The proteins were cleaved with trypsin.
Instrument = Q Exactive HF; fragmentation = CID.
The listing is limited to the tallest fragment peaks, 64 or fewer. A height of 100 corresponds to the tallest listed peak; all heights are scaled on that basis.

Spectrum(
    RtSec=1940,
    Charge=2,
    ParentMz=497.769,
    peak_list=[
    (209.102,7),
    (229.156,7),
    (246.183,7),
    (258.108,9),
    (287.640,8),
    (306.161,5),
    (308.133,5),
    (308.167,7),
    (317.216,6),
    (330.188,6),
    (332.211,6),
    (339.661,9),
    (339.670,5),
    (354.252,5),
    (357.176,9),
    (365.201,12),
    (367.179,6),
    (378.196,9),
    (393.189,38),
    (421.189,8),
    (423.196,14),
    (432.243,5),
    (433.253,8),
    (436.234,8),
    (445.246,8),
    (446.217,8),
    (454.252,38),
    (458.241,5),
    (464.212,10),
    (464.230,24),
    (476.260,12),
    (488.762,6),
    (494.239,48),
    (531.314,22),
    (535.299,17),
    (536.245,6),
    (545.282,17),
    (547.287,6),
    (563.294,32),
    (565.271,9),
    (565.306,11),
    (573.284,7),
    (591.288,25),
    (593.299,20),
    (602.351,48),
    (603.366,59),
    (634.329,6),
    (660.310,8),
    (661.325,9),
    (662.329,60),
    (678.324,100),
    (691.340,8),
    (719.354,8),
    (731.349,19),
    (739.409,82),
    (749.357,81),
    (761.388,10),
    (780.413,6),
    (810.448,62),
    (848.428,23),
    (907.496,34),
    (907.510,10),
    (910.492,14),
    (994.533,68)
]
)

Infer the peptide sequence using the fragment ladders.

Neutral precursor mass: 993.523 Da, from m/z 497.769 at charge 2+.

The y-ion series, read from the C-terminus, with a start of 19.018 (water plus a proton):
y2 246.183: +227.165 = a gap that could be K + V
y3 317.216: +71.033 = A
y4 432.243: +115.027 = D
y5 531.314: +99.071 = V
y6 602.351: +71.037 = A
y7 739.409: +137.058 = H
y8 810.448: +71.039 = A
y9 907.496: +97.048 = P
From the end of the y ladder to the whole peptide (MH+): 87.03 = S

From the N-terminus, the b series, with one proton (1.007) as its origin:
b(n) 393.189: +392.182 = a gap, not read here
b(n) 464.230: +71.041 = A
b(n) 563.294: +99.064 = V
b(n) 678.324: +115.030 = D
b(n) 749.357: +71.033 = A
b(n) 848.428: +99.071 = V
Beyond the last b ion, up to the whole peptide (MH+, less water): 128.09 = K

The match is SPAHAVDAVK (calculated mass 993.524 Da).

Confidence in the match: firm, 99%
Ions assigned: 209.102 is internal-AH | 229.156 is y2-17 | 246.183 is y2 | 317.216 is y3 | 339.661 is b7^2 | 357.176 is internal-AVDA | 393.189 is b4 | 423.196 is internal-HAVD | 432.243 is y4 | 445.246 is y9-18^2 | 446.217 is b5-18 | 454.252 is y9^2 | 464.230 is b5 | 476.260 is internal-PAHAV | 488.762 is precursor-18^2 | 531.314 is y5 | 535.299 is a6 | 545.282 is b6-18 | 563.294 is b6 | 591.288 is internal-PAHAVD | 602.351 is y6 | 660.310 is b7-18 | 678.324 is b7 | 731.349 is b8-18 | 739.409 is y7 | 749.357 is b8 | 810.448 is y8 | 848.428 is b9 | 907.496 is y9 | 994.533 is precursor